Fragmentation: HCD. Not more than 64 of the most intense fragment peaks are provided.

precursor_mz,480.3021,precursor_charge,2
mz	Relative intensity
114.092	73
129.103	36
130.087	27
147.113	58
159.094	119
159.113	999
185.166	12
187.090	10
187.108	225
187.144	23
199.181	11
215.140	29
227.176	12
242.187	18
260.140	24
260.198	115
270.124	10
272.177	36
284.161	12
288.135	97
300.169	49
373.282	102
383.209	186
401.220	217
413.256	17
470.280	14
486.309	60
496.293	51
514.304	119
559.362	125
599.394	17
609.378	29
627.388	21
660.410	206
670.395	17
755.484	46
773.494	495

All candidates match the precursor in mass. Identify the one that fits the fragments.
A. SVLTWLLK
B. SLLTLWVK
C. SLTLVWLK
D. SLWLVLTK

Pick A, SVLTWLLK. Matched fragment ions of the b and y series: 7 for A, 1 for B, 2 for C and 1 for D.

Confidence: 0.99
Ions assigned: 147.113 -> y1 | 260.198 -> y2 | 373.282 -> y3 | 559.362 -> y4 | 660.410 -> y5 | 773.494 -> y6 | 187.108 -> b2 | 129.103 -> y1-18 | 130.087 -> y1-17 | 242.187 -> y2-18 | 755.484 -> y6-18 | 159.113 -> a2 | 187.144 -> LT-28 internal | 199.181 -> LL-28 internal | 215.140 -> LT internal | 227.176 -> LL internal | 260.140 -> TW-28 internal | 270.124 -> TW-18 internal | 272.177 -> WL-28 internal | 288.135 -> TW internal | 300.169 -> WL internal | 383.209 -> LTW-18 internal | 401.220 -> LTW internal | 413.256 -> WLL internal | 514.304 -> LTWL internal | 159.094 -> imm W